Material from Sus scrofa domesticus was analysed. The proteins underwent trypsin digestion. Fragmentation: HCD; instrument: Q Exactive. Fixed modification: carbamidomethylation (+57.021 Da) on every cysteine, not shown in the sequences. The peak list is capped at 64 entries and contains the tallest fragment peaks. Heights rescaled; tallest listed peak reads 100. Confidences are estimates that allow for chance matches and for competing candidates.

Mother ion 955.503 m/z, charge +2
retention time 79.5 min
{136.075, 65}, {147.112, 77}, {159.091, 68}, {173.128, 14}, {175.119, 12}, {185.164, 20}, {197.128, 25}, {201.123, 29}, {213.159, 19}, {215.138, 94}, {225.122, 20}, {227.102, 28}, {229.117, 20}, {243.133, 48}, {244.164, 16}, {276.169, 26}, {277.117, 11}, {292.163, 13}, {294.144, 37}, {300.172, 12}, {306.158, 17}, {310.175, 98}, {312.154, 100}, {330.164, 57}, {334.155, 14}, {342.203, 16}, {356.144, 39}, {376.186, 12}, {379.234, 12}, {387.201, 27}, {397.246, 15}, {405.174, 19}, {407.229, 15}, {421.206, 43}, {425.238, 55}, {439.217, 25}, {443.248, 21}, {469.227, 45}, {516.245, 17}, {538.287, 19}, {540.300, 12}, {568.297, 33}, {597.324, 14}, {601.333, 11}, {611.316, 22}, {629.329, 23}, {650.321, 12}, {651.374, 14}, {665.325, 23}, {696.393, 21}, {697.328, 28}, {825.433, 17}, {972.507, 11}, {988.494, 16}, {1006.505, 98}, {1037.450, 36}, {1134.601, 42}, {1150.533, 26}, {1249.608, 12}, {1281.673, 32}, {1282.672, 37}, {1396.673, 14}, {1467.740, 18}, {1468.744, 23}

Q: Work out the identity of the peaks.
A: y1 +K at 147.112, y2 +Y at 310.175, y3 +E at 439.217, y4 +V at 538.287, y5 +L at 651.374, y8 +PEE at 1006.505, y9 +K at 1134.601, y10 +F at 1281.673, y11 +W at 1467.740, b2 +EI at 243.133, b3 +S at 330.164, b4 +L at 443.248, b5 +W at 629.329, y2-H2O at 292.163, y3-H2O at 421.206, y8-H2O at 988.494, y13-H2O²⁺ at 825.433, b2-H2O at 225.122, b3-H2O at 312.154, b4-H2O at 425.238, b5-H2O at 611.316, a2 at 215.138, a5 at 601.333, IS-CO internal at 173.128, LV-CO internal at 185.164, IS internal at 201.123, LV internal at 213.159, PE internal at 227.102, VE internal at 229.117, FK internal at 276.169, LW internal at 300.172, WF-CO internal at 306.158, WF internal at 334.155, ELV internal at 342.203, PEE internal at 356.144, SLW internal at 387.201, PEEL internal at 469.227, PEELV internal at 568.297, imm. Y at 136.075, imm. W at 159.091, y10 isotope at 1282.672, y11 isotope at 1468.744

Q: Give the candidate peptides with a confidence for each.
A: EISLWFKPEELVEYK (secure)